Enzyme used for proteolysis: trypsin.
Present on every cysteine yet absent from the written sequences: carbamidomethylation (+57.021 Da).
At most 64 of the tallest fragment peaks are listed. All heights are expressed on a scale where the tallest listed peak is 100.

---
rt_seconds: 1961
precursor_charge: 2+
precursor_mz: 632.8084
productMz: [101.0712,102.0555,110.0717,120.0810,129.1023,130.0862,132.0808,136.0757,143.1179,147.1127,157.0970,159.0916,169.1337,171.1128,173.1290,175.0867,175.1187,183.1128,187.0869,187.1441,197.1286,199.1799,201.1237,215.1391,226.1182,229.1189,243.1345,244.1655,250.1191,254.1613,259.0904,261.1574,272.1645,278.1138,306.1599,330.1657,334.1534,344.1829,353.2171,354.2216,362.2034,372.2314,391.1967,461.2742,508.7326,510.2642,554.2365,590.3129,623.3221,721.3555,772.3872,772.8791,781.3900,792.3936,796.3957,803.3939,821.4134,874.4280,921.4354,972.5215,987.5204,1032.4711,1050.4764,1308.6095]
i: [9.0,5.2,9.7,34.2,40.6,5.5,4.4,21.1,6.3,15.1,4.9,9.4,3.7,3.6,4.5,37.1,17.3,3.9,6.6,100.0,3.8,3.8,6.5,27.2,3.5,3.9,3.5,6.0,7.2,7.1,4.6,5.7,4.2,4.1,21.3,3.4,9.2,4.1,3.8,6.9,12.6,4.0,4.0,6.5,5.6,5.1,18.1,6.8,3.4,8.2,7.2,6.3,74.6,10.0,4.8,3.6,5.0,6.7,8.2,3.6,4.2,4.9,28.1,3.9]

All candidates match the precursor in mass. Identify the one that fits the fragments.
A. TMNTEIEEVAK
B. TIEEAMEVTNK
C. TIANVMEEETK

TIEEAMEVTNK, labeled B.

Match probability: 99%
Peak labels:
y(1): 147.1127
y(2): 261.1574
y(3): 362.2034
y(4): 461.2742
y(5): 590.3129
y(6): 721.3555
y(7): 792.3936
y(8): 921.4354
y(9): 1050.4764
b(2): 215.1391
b(3): 344.1829
y(1)-H2O: 129.1023
y(1)-NH3: 130.0862
y(9)-H2O: 1032.4711
b(2)-H2O: 197.1286
a(2): 187.1441
int(EVT): 330.1657
imm. E: 102.0555